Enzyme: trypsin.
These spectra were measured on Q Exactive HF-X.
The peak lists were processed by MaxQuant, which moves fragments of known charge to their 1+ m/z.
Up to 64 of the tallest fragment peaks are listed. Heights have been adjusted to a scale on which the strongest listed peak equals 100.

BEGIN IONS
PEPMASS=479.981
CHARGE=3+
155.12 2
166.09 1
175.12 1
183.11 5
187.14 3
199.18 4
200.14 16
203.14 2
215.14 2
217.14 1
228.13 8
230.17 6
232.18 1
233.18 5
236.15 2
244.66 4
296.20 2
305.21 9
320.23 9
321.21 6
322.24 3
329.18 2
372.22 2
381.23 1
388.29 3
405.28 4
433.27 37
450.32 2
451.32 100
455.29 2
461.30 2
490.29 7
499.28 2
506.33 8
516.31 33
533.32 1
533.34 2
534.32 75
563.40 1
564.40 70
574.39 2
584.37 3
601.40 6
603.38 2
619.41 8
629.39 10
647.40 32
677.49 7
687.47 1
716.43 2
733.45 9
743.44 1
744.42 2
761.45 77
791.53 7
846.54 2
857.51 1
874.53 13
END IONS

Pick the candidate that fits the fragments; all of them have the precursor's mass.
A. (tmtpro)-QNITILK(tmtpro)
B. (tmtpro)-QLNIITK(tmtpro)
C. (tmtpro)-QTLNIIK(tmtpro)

(C)
Tally of matched b and y ions: 6 for A, 2 for B and 9 for C.

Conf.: 0.99
Fragment annotation:
451.32: y(1)+
761.45: b(4)+
534.32: b(2)+
564.40: y(2)+
433.27: b(1)+
516.31: b(2)-H2O+
647.40: b(3)+
200.14: LN-CO internal
874.53: b(5)+
629.39: b(3)-H2O+
305.21: tag ion
733.45: a(4)+
506.33: a(2)+
228.13: LN internal
619.41: a(3)+
677.49: y(3)+
791.53: y(4)+
405.28: a(1)+
187.14: TL-CO internal
846.54: a(5)+
329.18: TLN internal
744.42: b(4)-NH3+
215.14: TL internal
857.51: b(5)-NH3+
743.44: b(4)-H2O+